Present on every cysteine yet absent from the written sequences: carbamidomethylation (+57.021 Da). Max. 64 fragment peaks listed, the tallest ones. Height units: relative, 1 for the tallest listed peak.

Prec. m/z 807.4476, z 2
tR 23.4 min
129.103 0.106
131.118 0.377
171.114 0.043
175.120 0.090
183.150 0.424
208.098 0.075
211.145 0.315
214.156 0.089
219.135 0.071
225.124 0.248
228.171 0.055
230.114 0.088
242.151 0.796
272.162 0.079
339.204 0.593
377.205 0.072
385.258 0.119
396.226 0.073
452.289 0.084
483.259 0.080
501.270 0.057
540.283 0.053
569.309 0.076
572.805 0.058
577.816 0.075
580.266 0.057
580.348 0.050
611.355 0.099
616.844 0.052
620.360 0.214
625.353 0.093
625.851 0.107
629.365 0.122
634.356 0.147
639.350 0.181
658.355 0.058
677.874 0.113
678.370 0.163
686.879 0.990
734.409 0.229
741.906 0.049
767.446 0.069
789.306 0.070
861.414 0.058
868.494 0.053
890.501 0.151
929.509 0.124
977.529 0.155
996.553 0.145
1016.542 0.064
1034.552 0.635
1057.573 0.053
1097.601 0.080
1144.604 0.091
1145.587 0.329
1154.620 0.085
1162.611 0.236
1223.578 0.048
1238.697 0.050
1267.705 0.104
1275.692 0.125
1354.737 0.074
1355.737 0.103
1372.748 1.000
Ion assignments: 219.135 [y2 +LS], 377.205 [y4 +TG], 734.409 [y7 +KTQ], 890.501 [y9 +GV], 977.529 [y10 +S], 1034.552 [y11 +G], 1162.611 [y12 +Q], 1275.692 [y13 +L], 1372.748 [y14 +P], 686.879 [y14²⁺], 242.151 [b2 +LQ], 339.204 [b3 +P], 452.289 [b4 +L], 580.348 [b5 +Q], 1016.542 [y11-H2O], 1144.604 [y12-H2O], 1145.587 [y12-NH3], 572.805 [y12-H2O²⁺], 1354.737 [y14-H2O], 677.874 [y14-H2O²⁺], 678.370 [y14-NH3²⁺], 741.906 [y15-H2O²⁺], 225.124 [b2-NH3], 214.156 [a2], 171.114 [internal GL], 183.150 [internal PL-CO], 211.145 [internal PL], 228.171 [internal VK], 230.114 [internal TQ], 272.162 [internal TGL], 396.226 [internal PLQG], 483.259 [internal PLQGS], 540.283 [internal PLQGSG], 1355.737 [y14-H2O 13C]
Peptide: LQPLQGSGVKTQTGLS
Estimated confidence: confident
Mods: none
Share of listed intensity explained: 72%
Backbone bonds with an ion: 9 of 15
Protein's organism: Homo sapiens
Order not fixed by the main ion series: L1-Q2, G8-V9, K10-Q12, T13-G14, L15-S16

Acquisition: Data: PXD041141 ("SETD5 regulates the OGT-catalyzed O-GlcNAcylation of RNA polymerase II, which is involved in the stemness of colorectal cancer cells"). The sample material stems from Homo sapiens. Experimental condition: strain: HEK293T; material: cells, anti-FLAG immunoprecipitate (SETD5 gel band); genotype: Flag-SETD5 and OGT overexpression; treatment: Thiamet-G (OGA inhibitor); extract: anti-FLAG immunoprecipitation, in-gel tryptic digest. The sample was digested using trypsin. MS instrument: Orbitrap Fusion Lumos | fragmentation: HCD.